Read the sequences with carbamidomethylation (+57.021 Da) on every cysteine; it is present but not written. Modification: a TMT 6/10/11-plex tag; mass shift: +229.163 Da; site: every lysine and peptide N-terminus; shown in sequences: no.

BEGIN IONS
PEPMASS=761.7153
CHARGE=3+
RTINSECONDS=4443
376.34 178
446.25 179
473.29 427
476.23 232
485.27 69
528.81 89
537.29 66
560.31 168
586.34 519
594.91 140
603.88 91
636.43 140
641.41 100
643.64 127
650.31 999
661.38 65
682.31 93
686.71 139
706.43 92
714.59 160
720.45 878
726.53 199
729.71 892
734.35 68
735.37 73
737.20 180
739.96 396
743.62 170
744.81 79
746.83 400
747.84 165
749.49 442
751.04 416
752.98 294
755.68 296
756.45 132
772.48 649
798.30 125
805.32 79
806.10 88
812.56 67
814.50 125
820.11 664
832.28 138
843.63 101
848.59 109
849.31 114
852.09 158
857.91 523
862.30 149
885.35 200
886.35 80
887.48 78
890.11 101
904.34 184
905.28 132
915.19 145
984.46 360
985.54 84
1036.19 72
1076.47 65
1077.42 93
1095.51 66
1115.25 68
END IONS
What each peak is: 376.34 y1, 476.23 b2, 485.27 b7^2+, 528.81 b8^2+, 560.31 y3, 586.34 b9^2+, 641.41 b10-18^2+, 650.31 b10^2+, 726.53 y11^2+, 772.48 y5, 805.32 b13^2+, 832.28 b6, 862.30 b14^2+, 904.34 y15^2+, 984.46 y7, 985.54 y7 13C, 1095.51 y8-17
Peptide: MN[Deamidated]GALDHSDQPDPDAIK, probability 95%
Mods: deamidation on N2
Formula: C91[13C]8H157N23[15N]2O34S
From protein: CUGBP Elav-like family member 2 (Celf2, Q9Z0H4)
Residues: 25-41
Organism: Mus musculus
Neutral mass: 2282.124 Da
Order taken from the database: M1-N2, G3-D6, P11-D12, A15-I16

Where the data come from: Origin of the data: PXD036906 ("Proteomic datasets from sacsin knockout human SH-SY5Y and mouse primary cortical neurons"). This one is from Mus musculus. Proteins were proteolysed with trypsin. The spectra were recorded with CID fragmentation. Low-resolution MS/MS; allow 0.5 m/z on fragment masses.